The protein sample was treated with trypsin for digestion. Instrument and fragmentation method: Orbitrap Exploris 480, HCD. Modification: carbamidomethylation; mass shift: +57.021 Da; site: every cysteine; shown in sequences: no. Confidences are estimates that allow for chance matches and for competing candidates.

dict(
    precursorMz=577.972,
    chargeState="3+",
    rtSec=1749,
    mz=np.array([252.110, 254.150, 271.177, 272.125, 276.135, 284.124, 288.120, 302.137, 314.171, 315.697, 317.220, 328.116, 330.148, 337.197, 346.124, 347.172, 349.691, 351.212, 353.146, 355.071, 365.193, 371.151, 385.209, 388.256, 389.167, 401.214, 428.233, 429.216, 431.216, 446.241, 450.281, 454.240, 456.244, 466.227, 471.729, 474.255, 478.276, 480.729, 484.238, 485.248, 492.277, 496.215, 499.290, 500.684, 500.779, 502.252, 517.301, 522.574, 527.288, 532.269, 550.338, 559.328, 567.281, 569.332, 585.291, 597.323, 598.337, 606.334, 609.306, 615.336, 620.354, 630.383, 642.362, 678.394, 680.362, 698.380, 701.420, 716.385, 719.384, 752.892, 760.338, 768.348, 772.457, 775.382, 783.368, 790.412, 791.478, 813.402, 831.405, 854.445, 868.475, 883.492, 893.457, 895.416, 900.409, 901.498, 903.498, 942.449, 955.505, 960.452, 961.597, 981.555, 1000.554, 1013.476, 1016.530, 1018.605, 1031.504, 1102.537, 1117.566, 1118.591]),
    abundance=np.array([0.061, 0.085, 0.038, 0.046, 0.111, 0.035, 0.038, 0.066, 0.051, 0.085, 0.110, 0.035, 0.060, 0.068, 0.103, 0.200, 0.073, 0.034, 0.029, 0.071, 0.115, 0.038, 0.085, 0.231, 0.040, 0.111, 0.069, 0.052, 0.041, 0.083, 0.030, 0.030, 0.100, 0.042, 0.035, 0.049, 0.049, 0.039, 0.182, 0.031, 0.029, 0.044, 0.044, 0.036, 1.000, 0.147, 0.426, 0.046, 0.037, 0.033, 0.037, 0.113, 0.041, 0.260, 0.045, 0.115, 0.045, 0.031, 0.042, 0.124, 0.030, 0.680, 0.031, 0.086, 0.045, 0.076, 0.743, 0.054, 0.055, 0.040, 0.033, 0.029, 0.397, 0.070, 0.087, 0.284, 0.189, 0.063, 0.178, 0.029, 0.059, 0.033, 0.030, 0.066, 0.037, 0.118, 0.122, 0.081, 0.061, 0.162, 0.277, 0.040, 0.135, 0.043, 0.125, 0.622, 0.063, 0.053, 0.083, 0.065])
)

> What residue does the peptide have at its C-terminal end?
Lysine (K).

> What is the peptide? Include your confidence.
  LSAETLTDEAALEAAVK, 0.99

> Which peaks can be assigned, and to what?
317.220 is y(3), 388.256 is y(4), 517.301 is y(5), 630.383 is y(6), 315.697 is y(6)++, 701.420 is y(7), 351.212 is y(7)++, 772.457 is y(8), 901.498 is y(9), 1016.530 is y(10), 1117.566 is y(11), 502.252 is b(5), 615.336 is b(6), 716.385 is b(7), 831.405 is b(8), 960.452 is b(9), 1031.504 is b(10), 1102.537 is b(11), 499.290 is y(5)-H2O, 883.492 is y(9)-H2O, 254.150 is b(3)-H2O, 484.238 is b(5)-H2O, 597.323 is b(6)-H2O, 698.380 is b(7)-H2O, 813.402 is b(8)-H2O, 942.449 is b(9)-H2O, 1013.476 is b(10)-H2O, 474.255 is a(5), 272.125 is internal-EAA, 284.124 is internal-AET-H2O, 288.120 is internal-SAE, 302.137 is internal-AET, 314.171 is internal-ALE, 328.116 is internal-TDE-H2O, 346.124 is internal-TDE, 385.209 is internal-EAAL, 389.167 is internal-SAET, 431.216 is internal-TLTD
Likely interfering peptide: HGGILQYVLR/2 at m/z 578.33, with 252.110 is b(3), 365.193 is b(4), 478.276 is b(5), 550.338 is y(4), 606.334 is b(6), 678.394 is y(5), 791.478 is y(6), 868.475 is b(8), 981.555 is b(9), 1018.605 is y(9)